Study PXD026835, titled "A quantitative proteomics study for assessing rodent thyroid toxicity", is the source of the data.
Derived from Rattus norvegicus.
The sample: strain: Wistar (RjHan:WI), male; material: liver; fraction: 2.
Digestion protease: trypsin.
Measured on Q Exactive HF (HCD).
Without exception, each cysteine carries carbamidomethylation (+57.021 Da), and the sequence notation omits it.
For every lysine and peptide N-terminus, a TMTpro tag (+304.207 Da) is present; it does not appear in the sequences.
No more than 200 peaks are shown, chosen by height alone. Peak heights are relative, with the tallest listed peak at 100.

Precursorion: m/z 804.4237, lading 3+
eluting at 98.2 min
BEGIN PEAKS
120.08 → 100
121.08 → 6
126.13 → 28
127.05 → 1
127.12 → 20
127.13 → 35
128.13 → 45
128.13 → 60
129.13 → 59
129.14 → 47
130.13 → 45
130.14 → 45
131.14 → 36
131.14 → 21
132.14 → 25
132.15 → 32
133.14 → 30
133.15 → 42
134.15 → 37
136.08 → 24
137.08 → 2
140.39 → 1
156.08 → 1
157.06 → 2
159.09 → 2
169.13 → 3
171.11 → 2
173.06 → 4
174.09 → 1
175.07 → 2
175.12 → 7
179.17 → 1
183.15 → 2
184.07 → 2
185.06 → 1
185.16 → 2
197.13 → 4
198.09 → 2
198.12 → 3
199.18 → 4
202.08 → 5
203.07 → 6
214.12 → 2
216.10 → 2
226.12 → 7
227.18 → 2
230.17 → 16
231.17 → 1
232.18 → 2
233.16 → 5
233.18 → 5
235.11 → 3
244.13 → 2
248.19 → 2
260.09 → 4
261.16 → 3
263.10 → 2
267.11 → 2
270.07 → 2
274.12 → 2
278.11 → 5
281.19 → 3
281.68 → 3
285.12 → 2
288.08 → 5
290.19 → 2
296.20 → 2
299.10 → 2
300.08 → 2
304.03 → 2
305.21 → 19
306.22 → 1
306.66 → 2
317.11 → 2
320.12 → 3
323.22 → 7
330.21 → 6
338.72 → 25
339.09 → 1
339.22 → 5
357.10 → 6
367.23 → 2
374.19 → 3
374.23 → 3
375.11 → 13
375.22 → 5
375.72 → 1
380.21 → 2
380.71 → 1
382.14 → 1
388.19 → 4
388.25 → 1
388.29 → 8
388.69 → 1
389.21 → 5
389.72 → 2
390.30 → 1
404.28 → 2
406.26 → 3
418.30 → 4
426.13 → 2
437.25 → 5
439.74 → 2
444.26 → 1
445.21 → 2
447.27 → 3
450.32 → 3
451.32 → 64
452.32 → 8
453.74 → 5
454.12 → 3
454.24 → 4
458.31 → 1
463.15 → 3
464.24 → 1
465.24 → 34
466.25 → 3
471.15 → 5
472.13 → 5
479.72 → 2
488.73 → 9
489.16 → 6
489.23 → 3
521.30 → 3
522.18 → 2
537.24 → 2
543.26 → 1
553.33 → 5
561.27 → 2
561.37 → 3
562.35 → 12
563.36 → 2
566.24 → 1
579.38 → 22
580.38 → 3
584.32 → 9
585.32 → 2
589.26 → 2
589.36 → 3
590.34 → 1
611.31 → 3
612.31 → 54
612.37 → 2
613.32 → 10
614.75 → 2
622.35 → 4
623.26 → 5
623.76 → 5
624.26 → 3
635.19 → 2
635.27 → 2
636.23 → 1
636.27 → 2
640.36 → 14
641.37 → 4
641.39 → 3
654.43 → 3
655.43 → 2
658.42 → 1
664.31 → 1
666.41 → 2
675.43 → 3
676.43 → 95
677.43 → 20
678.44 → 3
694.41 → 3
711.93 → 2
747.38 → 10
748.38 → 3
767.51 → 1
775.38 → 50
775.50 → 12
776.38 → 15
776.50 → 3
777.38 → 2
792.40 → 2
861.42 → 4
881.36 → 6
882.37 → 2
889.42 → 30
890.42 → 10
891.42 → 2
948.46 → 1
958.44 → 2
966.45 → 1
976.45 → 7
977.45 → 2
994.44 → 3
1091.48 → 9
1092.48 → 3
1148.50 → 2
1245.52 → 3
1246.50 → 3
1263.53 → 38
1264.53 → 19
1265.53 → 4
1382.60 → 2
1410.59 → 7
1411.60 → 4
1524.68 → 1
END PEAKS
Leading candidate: CFYNSDGDFLIVPQK [0.99]
Modifications: only the fixed ones; Chemical formula: C98[13C]14H169N21[15N]4O31S; Mass error: +0.2 ppm; Bonds covered: 13 of 14; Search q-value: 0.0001; Precursor neutral mass: 2410.249 Da
Annotated peaks: imm. F = 120.08 | imm. F isotope = 121.08 | reporter ion = 126.13 | reporter ion = 127.12 | reporter ion = 127.13 | reporter ion = 128.13 | reporter ion = 128.13 | reporter ion = 129.13 | reporter ion = 129.14 | reporter ion = 130.13 | reporter ion = 130.14 | reporter ion = 131.14 | reporter ion = 131.14 | reporter ion = 132.14 | reporter ion = 132.15 | reporter ion = 133.14 | reporter ion = 133.15 | reporter ion = 134.15 | imm. Y = 136.08 | imm. Y isotope = 137.08 | int(VP-28) = 169.13 | int(DG) = 173.06 | int(NS-28) = 174.09 | int(SD-28) = 175.07 | int(NS-18) = 184.07 | int(SD-18) = 185.06 | int(VP) = 197.13 | int(PQ-28) = 198.12 | int(LI-28) = 199.18 | int(NS) = 202.08 | int(SD) = 203.07 | int(PQ) = 226.12 | int(LI) = 227.18 | int(FL-28) = 233.16 | int(DF-28) = 235.11 | int(SDG) = 260.09 | int(FL) = 261.16 | int(DF) = 263.10 | int(YN) = 278.11 | y2-17^2 = 281.68 | int(DGD) = 288.08 | y2^2 = 290.19 | int(NSD-18) = 299.10 | intact tag = 305.21 | intact tag isotope = 306.22 | int(NSD) = 317.11 | int(GDF) = 320.12 | y3-17^2 = 330.21 | y3^2 = 338.72 | y3^2 isotope = 339.22 | int(SDGD) = 375.11 | y4^2 = 388.25 | a1 = 437.25 | y1 = 451.32 | y1 isotope = 452.32 | b1 = 465.24 | b1 isotope = 466.25 | y2-18 = 561.37 | y2-17 = 562.35 | y2-17 isotope = 563.36 | y2 = 579.38 | y2 isotope = 580.38 | a2 = 584.32 | a2 isotope = 585.32 | b2 = 612.31 | b2 isotope = 613.32 | y3-18 = 658.42 | y3 = 676.43 | y3 isotope = 677.43 | y3 2nd isotope = 678.44 | a3 = 747.38 | a3 isotope = 748.38 | b3 = 775.38 | y4 = 775.50 | b3 isotope = 776.38 | y4 isotope = 776.50 | b3 2nd isotope = 777.38 | a4 = 861.42 | b4 = 889.42 | b4 isotope = 890.42 | b4 2nd isotope = 891.42 | a5 = 948.46 | b5-18 = 958.44 | b5 = 976.45 | b5 isotope = 977.45 | b6 = 1091.48 | b6 isotope = 1092.48 | b7 = 1148.50 | b8-18 = 1245.52 | b8-17 = 1246.50 | b8 = 1263.53 | b8 isotope = 1264.53 | b8 2nd isotope = 1265.53 | a9 = 1382.60 | b9 = 1410.59 | b9 isotope = 1411.60